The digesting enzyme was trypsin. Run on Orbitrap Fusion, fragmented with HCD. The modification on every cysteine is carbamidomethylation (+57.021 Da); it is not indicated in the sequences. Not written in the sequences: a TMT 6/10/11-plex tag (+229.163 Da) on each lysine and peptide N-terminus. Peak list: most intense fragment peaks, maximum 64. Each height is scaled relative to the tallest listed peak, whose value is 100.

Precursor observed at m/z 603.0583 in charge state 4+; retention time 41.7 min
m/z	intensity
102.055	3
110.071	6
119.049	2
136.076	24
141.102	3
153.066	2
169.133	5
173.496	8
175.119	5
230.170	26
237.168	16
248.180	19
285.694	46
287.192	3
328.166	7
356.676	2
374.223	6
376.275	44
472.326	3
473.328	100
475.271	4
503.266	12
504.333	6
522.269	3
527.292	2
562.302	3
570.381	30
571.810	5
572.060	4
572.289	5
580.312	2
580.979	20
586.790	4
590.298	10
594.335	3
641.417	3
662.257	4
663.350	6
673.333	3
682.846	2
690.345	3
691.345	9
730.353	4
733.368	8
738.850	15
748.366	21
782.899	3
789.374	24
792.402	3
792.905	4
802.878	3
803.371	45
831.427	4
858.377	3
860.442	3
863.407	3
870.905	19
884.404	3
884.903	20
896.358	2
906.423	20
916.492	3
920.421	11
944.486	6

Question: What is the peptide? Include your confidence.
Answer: GSESTGPVTCRDEYAPPK
Posterior probability: 99%
Alternative assignments: none found

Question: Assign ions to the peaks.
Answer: 376.275 -> y1, 473.328 -> y2, 237.168 -> y2(2+), 570.381 -> y3, 285.694 -> y3(2+), 641.417 -> y4, 682.846 -> y9(2+), 733.368 -> y10(2+), 782.899 -> y11(2+), 522.269 -> y11(3+), 831.427 -> y12(2+), 287.192 -> b1, 374.223 -> b2, 503.266 -> b3, 590.298 -> b4, 691.345 -> b5, 748.366 -> b6, 944.486 -> b8, 738.850 -> b12(2+), 803.371 -> b13(2+), 884.903 -> b14(2+), 920.421 -> b15(2+), 916.492 -> y6-NH3, 572.289 -> b4-H2O, 673.333 -> b5-H2O, 730.353 -> b6-H2O, 475.271 -> a3, 562.302 -> a4, 663.350 -> a5, 102.055 -> E immonium, 136.076 -> Y immonium, 230.170 -> intact tag

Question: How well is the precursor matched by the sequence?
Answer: Error -0.3 ppm vs. calculated m/z 603.0585.

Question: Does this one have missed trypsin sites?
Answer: Yes, 1: after R11.

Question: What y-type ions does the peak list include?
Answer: y1, y2, y3, y4, y9, y10, y11 and y12.